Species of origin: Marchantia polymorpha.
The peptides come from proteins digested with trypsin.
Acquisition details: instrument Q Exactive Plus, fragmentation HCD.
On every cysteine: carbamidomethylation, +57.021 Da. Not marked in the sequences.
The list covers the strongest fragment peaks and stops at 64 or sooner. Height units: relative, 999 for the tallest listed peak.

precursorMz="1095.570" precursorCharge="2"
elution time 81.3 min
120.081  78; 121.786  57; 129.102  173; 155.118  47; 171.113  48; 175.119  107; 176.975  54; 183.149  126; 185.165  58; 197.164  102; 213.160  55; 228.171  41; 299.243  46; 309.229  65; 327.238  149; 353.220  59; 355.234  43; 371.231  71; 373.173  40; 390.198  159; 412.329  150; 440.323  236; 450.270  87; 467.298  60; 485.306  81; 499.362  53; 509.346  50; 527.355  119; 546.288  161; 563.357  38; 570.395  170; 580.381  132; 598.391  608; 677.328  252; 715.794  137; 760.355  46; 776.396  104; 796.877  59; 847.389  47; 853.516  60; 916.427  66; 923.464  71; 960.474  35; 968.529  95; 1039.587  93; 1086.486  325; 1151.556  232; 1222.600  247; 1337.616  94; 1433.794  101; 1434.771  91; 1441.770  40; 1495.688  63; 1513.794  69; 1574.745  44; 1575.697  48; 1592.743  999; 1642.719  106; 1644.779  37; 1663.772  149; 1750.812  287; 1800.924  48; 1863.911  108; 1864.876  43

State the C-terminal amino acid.
Lysine, written K.

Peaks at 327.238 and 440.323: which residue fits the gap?
A residue mass of 113.084, that of leucine or isoleucine (L/I), matches the observed gap of 113.085.

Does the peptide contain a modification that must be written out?
Nope.

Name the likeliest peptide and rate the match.
KVVISAPSADAPMFVMGVNEK (confident)

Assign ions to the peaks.
ion	m/z
imm. F	120.08
y1-H2O	129.10
internal VI-CO	185.17
internal VI	213.16
b2	228.17
a3	299.24
b3-H2O	309.23
b3	327.24
internal VISA	371.23
y3-NH3	373.17
y3	390.20
a4	412.33
b4	440.32
a5	499.36
b5-H2O	509.35
b5	527.36
y5	546.29
a6	570.40
b6-H2O	580.38
b6	598.39
y6	677.33
y7	776.40
y15^2	796.88
b9	853.52
y8	923.46
b11	1039.59
y10	1151.56
y11	1222.60
y12	1337.62
y14	1495.69
b15	1513.79
y15-H2O	1574.75
y15	1592.74
y16	1663.77
y17	1750.81
b18	1800.92
y18	1863.91

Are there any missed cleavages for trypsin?
Yes, 1; the enzyme did not cut after K1.

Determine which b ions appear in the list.
b2, b3, b4, b5, b6, b9, b11, b15 and b18.

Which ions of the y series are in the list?
y3, y5, y6, y7, y8, y10, y11, y12, y14, y15, y16, y17 and y18.